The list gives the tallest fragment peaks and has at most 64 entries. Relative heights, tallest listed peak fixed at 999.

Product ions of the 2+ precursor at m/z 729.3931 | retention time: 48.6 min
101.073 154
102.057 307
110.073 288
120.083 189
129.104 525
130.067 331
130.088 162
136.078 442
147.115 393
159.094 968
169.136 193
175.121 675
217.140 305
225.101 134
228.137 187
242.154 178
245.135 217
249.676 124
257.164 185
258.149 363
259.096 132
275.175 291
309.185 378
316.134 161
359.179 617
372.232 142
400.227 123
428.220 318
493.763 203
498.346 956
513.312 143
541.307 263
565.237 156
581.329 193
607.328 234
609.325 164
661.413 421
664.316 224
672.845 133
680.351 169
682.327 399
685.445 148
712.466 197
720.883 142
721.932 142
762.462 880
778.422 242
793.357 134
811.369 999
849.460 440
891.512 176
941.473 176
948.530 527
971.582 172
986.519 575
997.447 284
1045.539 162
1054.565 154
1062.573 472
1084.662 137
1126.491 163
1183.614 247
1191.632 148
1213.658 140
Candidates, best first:
#1 LMNLHAFNLEQK, high
Monoisotopic mass: 1456.7497 Da
Precursor error: +15.1 ppm
Matched intensity: 37%
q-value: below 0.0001
Source protein: Mga helix-turn-helix domain-containing protein (CKN69_06380, A0A2R8A2X8)
Fragment annotation:
ion	m/z
Q immonium	101.07
E immonium	102.06
H immonium	110.07
F immonium	120.08
y1-H2O	129.10
y1-NH3	130.09
y1	147.12
a2	217.14
b2	245.14
y2-H2O	257.16
y2-NH3	258.15
y2	275.18
b3	359.18
y8²⁺	493.76
a5	581.33
y10²⁺	607.33
b5	609.33
y11²⁺	672.85
prec-NH3²⁺	720.88
y6	778.42
y7	849.46
b8	941.47
y8	986.52
b9	1054.57
b10	1183.61
y10	1213.66
Likely also present: HSQETVEWENGETYPLIR [z=3] - y1 175.12, b2 225.10, y4 498.35, y5 661.41, b6 682.33, y6 762.46, b7 811.37, y8 948.53, b8 997.45, y9 1062.57, b9 1126.49

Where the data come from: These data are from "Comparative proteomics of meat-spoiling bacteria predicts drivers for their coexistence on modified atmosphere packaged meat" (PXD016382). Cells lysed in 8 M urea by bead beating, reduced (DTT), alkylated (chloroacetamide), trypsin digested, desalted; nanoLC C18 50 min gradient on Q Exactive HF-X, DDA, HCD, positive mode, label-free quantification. The proteins had been digested by trypsin. Spectra from Q Exactive HF-X, fragmentation method HCD.